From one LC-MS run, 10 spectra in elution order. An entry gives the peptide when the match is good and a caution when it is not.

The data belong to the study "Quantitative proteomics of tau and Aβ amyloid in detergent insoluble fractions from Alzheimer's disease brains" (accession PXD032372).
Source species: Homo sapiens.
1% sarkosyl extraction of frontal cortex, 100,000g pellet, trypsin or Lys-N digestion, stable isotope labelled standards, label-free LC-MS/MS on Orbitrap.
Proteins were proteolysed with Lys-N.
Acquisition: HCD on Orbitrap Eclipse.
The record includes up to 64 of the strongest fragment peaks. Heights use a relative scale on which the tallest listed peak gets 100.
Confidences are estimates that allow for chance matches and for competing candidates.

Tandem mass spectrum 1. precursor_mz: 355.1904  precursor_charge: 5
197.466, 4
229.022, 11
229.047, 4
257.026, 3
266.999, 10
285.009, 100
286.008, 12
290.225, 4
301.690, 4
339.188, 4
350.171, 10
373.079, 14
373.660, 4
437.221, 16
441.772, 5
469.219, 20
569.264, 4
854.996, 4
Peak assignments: nothing assigned
Ranking: unassigned

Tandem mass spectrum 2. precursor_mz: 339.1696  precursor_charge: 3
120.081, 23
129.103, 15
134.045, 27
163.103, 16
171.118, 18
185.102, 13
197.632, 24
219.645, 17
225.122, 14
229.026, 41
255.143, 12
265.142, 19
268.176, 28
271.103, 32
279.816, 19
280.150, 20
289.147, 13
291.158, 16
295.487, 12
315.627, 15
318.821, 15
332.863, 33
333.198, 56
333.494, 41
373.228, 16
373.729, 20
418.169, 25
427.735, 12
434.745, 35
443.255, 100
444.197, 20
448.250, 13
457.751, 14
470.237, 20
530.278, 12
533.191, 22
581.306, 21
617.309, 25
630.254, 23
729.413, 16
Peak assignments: y1 +D at 134.045; y2 +H at 271.103; y3 +F at 418.169; y4 +D at 533.191; y5 +P at 630.254; y5²⁺ at 315.627; y7²⁺ +RT at 444.197; b2-NH3 at 268.176; b5-NH3 at 581.306; b5-NH3²⁺ at 291.158; prec-NH3³⁺ at 333.494; F immonium at 120.081
Ranking:
1. KRTPDFHD - 0.99

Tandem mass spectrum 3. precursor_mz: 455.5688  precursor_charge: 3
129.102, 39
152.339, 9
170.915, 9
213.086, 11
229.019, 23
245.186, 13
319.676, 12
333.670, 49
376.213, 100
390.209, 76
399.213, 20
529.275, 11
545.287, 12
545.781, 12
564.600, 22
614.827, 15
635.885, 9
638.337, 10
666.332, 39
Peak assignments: nothing assigned
Ranking: no reliable match

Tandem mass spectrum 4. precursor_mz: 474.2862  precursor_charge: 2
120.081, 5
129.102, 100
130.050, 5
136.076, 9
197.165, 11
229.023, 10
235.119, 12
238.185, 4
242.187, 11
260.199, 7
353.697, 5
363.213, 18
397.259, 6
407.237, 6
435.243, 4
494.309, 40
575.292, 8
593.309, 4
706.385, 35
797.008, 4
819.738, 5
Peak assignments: y2 +KL at 260.199; y3 +H at 397.259; y4 +P at 494.309; y6 +PD at 706.385; y6²⁺ at 353.697; b2 +KI at 242.187; PHK internal at 363.213; PDPHK internal at 575.292
Ranking:
1. KIPDPHKL - 0.95

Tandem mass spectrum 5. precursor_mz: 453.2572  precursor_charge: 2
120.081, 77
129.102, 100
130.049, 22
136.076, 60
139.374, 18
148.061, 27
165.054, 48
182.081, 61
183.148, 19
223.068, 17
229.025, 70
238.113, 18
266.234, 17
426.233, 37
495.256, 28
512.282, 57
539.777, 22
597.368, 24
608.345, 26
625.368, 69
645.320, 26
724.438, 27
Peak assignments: y1 +Y at 182.081; b5 at 512.282; b6 +I at 625.368; b7 +V at 724.438; b5-NH3 at 495.256; b6-NH3 at 608.345; a6 at 597.368; PTNI internal at 426.233; Y immonium at 136.076
Ranking:
1. KAPTNIVY - 0.85

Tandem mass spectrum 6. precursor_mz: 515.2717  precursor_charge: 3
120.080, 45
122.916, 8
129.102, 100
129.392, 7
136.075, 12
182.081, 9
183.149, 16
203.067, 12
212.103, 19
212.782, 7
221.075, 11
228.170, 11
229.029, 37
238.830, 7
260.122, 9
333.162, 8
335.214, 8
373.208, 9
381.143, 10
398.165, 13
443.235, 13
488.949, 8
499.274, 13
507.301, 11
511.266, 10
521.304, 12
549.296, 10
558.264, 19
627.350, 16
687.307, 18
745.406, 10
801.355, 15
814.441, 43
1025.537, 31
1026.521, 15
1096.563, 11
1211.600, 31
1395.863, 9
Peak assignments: nothing assigned
Ranking: unidentified

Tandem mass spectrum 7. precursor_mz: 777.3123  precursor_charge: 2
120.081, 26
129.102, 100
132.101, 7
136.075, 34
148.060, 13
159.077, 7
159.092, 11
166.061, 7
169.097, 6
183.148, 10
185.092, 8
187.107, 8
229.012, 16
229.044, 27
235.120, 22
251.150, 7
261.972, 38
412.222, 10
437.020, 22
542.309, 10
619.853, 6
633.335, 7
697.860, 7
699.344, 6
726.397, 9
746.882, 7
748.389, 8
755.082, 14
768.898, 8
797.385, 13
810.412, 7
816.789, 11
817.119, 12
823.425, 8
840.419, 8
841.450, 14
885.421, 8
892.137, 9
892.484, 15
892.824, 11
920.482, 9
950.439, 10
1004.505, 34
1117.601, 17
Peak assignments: nothing assigned
Ranking: no confident match

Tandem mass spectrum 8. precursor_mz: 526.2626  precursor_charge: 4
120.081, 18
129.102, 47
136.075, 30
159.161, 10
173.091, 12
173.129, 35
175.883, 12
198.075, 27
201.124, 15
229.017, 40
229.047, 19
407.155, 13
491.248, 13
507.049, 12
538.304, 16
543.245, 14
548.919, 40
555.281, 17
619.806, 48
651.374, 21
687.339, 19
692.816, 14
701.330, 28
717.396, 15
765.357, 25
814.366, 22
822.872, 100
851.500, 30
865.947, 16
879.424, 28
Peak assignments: b8²⁺ at 491.248; b9²⁺ +Q at 555.281; b10²⁺ +E at 619.806; b11²⁺ +Y at 701.330; b12²⁺ +Q at 765.357; b13²⁺ +D at 822.872; b13³⁺ at 548.919; b14²⁺ +L at 879.424; b11-NH3²⁺ at 692.816; b13-NH3²⁺ at 814.366; YQD internal at 407.155; Y immonium at 136.075
Ranking:
1. KDEMARHLQEYQDLLNV - 0.90

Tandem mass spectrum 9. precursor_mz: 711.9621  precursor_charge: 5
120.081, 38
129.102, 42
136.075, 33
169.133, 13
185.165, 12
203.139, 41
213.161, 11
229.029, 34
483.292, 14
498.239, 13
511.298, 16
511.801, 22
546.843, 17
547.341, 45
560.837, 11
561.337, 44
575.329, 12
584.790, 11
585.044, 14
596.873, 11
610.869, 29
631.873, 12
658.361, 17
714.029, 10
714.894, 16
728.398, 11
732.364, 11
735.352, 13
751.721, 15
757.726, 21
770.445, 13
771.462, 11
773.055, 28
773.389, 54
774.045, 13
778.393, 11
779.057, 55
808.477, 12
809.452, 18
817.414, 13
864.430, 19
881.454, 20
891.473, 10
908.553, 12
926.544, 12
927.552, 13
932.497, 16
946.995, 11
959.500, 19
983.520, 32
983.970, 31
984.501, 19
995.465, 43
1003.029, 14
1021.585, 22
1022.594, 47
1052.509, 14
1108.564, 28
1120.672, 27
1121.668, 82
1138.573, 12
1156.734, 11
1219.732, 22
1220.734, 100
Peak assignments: y21³⁺ at 779.057; b7 at 864.430; b8 +M at 995.465; b8²⁺ at 498.239; b9 +I at 1108.564; b16²⁺ at 881.454; F immonium at 120.081; Y immonium at 136.075
Ranking:
1. KLAM[+15.9949]QEFMILPVGAESFRDAM[+15.9949]RLGAEVYHTL - 0.55

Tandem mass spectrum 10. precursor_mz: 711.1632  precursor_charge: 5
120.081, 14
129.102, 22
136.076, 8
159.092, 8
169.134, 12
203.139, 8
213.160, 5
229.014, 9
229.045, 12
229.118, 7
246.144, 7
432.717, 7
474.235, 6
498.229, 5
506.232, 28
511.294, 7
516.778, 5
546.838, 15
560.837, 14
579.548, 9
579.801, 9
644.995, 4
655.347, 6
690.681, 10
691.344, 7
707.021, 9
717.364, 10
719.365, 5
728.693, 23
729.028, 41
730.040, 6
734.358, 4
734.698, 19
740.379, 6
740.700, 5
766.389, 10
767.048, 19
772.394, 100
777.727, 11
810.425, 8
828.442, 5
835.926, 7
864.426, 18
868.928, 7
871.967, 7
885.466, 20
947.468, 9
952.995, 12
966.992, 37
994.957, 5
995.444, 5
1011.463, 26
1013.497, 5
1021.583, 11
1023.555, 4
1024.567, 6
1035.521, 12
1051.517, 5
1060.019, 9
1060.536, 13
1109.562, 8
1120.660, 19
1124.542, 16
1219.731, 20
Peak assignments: y2 +NL at 246.144; y19²⁺ at 1060.019; y19³⁺ at 707.021; y20²⁺ +V at 1109.562; y21³⁺ +P at 772.394; b6 at 717.364; b7 +F at 864.426; b7²⁺ at 432.717; b8 +M[+15.9949] at 1011.463; b8²⁺ at 506.232; b9 +I at 1124.542; y2-NH3 at 229.118; y19-NH3²⁺ at 1051.517; b8-CH4SO at 947.468; F immonium at 120.081; Y immonium at 136.076
Ranking:
1. KLAM[+15.9949]QEFM[+15.9949]ILPVGAANFREAMRIGAEVYHNL - 0.90